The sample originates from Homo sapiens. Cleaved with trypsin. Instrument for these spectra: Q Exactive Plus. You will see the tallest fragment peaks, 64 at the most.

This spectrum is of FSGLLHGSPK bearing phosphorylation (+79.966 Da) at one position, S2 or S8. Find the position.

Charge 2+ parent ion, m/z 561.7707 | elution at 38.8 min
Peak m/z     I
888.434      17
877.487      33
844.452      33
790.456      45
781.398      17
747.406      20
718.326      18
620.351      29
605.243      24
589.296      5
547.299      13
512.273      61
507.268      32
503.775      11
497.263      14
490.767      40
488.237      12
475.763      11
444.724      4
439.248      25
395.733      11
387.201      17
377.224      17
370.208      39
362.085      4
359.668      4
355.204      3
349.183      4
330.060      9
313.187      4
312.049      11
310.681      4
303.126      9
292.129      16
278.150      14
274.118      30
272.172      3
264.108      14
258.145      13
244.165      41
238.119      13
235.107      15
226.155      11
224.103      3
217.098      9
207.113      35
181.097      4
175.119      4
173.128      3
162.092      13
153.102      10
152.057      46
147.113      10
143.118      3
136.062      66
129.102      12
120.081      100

With the modification on S8 there is a fit to y5 at 605.243, y6 at 718.326 and y8 at 888.434; with it on S2 there is not. S8 is the modified position, so the peptide reads FSGLLHGS[Phospho]PK.

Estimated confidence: confident
Identified fragments:
120.081 → Imm-F
790.456 → y8-H3PO4
244.165 → y2
370.208 → y4-H3PO4
207.113 → a2
877.487 → y9-H3PO4
507.268 → y5-H3PO4
274.118 → b3-H2O
620.351 → y6-H3PO4
439.248 → y9-H3PO4++
605.243 → y5
718.326 → y6
387.201 → b4-H2O
888.434 → y8
781.398 → b8-H3PO4
292.129 → b3
235.107 → b2
258.145 → int SGL
129.102 → y1-H2O
488.237 → y9++
226.155 → y2-H2O
395.733 → y8-H3PO4++
147.113 → y1
303.126 → y5++
217.098 → b2-H2O
313.187 → y3-H3PO4
444.724 → y8++
359.668 → y6++
310.681 → y6-H3PO4++
362.085 → int HGS[Phospho]